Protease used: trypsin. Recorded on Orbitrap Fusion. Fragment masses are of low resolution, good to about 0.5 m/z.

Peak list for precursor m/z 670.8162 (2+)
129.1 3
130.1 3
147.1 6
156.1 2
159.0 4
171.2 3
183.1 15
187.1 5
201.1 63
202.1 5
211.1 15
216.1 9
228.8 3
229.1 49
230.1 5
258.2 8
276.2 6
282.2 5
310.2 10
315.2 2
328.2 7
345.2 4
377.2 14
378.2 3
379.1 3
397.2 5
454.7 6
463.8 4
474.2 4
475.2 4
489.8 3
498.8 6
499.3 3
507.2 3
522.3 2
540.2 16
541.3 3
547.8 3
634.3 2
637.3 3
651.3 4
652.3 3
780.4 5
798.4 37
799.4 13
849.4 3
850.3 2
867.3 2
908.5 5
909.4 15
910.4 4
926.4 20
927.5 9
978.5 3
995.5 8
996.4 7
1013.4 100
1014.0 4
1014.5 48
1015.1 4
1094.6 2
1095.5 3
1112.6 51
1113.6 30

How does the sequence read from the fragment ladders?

In neutral form, the 2+ precursor at m/z 670.8162 has a mass of 1339.618 Da.

The y series goes from the C-terminus, and its starting value is water plus a proton (19.018):
y1 147.1: +128.1 = K/Q
y2 276.2: +129.1 = E
y3 377.2: +101.0 = T
y4 540.2: +163.0 = Y
y6 798.4: +258.2 = a gap consistent with E + E
y7 926.4: +128.0 = K/Q
y8 1013.4: +87.0 = S
y9 1112.6: +99.2 = V
Interval from the last y ion to the full peptide (MH+): 228.0 = a gap that fits D + L/I, or E + V, or M + P, or N + N (order open)

b-ion ladder, read starting at the N-terminus, from a single proton (1.007):
b2 229.1: +228.1 = a gap that fits D + L/I, or E + V, or M + P, or N + N (order open)
b3 328.2: +99.1 = V

The steps fix <gap 228.1>VS(K/Q)<gap 258.2>YTE(K/Q), where a mass stands for residues that they leave open.

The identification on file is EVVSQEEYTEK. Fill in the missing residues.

- EV: calculated 228.111, observed 228.1
- EE: calculated 258.085, observed 258.2
The whole peptide comes to 1339.614 Da, against 1339.618 measured.

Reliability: high
Ion assignments: 129.1 y1-H2O | 147.1 y1 | 201.1 a2 | 211.1 b2-H2O | 229.1 b2 | 258.2 y2-H2O | 276.2 y2 | 310.2 b3-H2O | 328.2 b3 | 377.2 y3 | 378.2 y3 13C | 397.2 b4-H2O | 463.8 y7^2 | 507.2 y8^2 | 522.3 y4-H2O | 540.2 y4 | 541.3 y4 13C | 651.3 y5-H2O | 780.4 y6-H2O | 798.4 y6 | 799.4 y6 13C | 908.5 y7-H2O | 909.4 y7-NH3 | 910.4 y7-NH3 13C | 926.4 y7 | 927.5 y7 13C | 995.5 y8-H2O | 1013.4 y8 | 1094.6 y9-H2O | 1095.5 y9-NH3 | 1112.6 y9 | 1113.6 y9 13C